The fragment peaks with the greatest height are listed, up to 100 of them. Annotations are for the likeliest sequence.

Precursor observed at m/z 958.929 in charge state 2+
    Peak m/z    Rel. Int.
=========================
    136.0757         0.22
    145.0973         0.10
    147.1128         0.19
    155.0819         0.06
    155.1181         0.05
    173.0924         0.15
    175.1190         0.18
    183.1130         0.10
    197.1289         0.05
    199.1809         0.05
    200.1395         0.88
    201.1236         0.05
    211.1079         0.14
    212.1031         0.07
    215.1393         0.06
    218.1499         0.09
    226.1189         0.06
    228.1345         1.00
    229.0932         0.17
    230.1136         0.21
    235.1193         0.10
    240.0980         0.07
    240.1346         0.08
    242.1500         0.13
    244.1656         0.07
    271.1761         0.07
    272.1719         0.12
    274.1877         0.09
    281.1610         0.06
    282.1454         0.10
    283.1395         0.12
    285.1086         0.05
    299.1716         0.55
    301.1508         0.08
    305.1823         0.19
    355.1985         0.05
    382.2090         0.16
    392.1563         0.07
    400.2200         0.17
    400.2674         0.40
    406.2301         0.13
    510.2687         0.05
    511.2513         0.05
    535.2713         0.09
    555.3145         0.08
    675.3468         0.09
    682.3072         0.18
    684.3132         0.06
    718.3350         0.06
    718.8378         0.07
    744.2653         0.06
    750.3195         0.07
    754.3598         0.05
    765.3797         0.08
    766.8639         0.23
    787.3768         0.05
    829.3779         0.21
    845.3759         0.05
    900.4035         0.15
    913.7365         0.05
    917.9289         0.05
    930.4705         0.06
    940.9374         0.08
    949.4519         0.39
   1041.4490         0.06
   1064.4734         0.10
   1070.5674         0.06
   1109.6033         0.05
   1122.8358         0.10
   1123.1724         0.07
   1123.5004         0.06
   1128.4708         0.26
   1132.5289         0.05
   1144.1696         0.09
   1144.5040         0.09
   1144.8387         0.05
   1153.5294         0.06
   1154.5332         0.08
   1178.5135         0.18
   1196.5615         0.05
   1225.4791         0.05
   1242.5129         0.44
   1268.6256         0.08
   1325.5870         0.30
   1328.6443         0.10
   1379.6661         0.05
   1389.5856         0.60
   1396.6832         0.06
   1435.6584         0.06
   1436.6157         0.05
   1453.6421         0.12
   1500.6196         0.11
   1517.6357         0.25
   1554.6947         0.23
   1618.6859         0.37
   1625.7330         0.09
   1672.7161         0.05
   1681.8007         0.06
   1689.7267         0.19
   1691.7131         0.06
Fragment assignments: 147.11 y1, 218.15 y2, 305.18 y3, 406.23 y4, 535.27 y5, 682.31 y6, 829.38 y7, 1128.47 y9, 1242.51 y10, 1389.59 y11, 1517.64 y12, 1618.69 y13, 1689.73 y14, 228.13 b2, 299.17 b3, 400.22 b4, 675.35 b6, 201.12 y2-NH3, 765.38 y7-CH4SO, 1064.47 y9-CH4SO, 1178.51 y10-CH4SO, 1225.48 y10-NH3, 1325.59 y11-CH4SO, 1453.64 y12-CH4SO, 1500.62 y12-NH3, 750.32 y12-H2O²⁺, 1554.69 y13-CH4SO, 1625.73 y14-CH4SO, 211.11 b2-NH3, 281.16 b3-H2O, 282.15 b3-NH3, 382.21 b4-H2O, 510.27 b5-H2O, 511.25 b5-NH3, 200.14 a2, 271.18 a3, 145.10 internal AT-CO, 155.08 internal AT-H2O, 173.09 internal AT, 212.10 internal TQ-H2O, 230.11 internal TQ, 283.14 internal ATQ-H2O, 301.15 internal ATQ
Interpretation: NLATQFNC(nem)AFM(ox)ETSAK, 99%
Elemental formula: C82H125N21O28S2; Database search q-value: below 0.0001; Organism: Drosophila melanogaster; Stretches of unproven order: N1-L2, C8-A9

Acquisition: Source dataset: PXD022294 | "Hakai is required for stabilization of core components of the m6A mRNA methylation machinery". The sample derives from Drosophila melanogaster. Recorded for this sample: strain: S2R+; material: cells; genotype: control knockdown (lacZ dsRNA). The enzyme used for digestion was trypsin. Instrument used: Q Exactive Plus. Fragmentation used: HCD.